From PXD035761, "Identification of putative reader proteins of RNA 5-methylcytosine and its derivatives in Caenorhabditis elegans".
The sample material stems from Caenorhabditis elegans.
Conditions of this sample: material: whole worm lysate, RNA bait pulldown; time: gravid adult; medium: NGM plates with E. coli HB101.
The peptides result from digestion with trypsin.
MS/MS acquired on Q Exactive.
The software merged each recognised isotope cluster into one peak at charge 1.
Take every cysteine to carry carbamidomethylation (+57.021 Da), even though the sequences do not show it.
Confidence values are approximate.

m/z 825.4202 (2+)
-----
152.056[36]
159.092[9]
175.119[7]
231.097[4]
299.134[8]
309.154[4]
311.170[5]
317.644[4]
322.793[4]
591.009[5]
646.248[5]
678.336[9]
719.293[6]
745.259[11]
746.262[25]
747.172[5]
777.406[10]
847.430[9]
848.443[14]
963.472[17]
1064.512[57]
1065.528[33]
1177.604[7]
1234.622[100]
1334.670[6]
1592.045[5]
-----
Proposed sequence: AASSVGITDAVMSWVR
P(correct): 99%
Not ruled out: none close
Modifications: none
Monoisotopic mass: 1648.8243 Da
Precursor mass error: +0.9 ppm
Protein match: DNA topoisomerase 2 top-2 (top-2, Q23670)
Position in protein: 436-451
Species: Caenorhabditis elegans
Precursor neutral mass: 1648.826 Da
Ions assigned: y11 = 1234.622; y9 = 1064.512; y8 = 963.472; y7 = 848.443; y6 = 777.406; y5 = 678.336; imm(W) = 159.092; b4-H2O = 299.134; y1 = 175.119; y10 = 1177.604